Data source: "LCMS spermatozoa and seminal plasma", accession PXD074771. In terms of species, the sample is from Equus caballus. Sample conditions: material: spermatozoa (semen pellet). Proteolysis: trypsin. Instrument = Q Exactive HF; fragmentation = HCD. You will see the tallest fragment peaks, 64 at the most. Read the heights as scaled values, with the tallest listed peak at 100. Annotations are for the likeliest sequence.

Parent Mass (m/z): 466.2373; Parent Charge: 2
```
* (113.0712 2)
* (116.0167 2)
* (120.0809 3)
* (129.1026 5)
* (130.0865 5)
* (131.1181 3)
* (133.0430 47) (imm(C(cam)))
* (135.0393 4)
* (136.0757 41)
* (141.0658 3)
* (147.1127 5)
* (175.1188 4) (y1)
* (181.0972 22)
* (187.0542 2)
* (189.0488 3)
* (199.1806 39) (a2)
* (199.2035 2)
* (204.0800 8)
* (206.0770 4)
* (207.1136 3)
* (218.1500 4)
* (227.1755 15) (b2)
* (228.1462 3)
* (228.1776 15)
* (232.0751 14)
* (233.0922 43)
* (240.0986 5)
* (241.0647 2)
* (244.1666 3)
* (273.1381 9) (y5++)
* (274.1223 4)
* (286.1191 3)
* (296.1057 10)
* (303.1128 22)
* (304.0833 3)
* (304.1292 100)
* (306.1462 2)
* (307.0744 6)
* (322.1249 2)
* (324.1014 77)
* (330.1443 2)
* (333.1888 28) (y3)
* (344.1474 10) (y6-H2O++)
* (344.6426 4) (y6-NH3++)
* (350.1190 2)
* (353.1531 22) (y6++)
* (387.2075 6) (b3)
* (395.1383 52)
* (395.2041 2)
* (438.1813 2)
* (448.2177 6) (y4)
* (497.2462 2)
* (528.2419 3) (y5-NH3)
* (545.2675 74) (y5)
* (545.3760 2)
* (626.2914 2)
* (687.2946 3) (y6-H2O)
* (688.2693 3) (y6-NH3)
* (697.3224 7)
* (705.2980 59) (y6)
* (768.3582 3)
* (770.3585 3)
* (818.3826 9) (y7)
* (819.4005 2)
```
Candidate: LLC[Carbamidomethyl]PDGTR (99%)
Modified residues: carbamidomethylation on C3; Chemical formula: C38H66N12O13S; Calculated mass: 930.4593 Da; Precursor mass error: +0.8 ppm; Neutral mass: 930.460 Da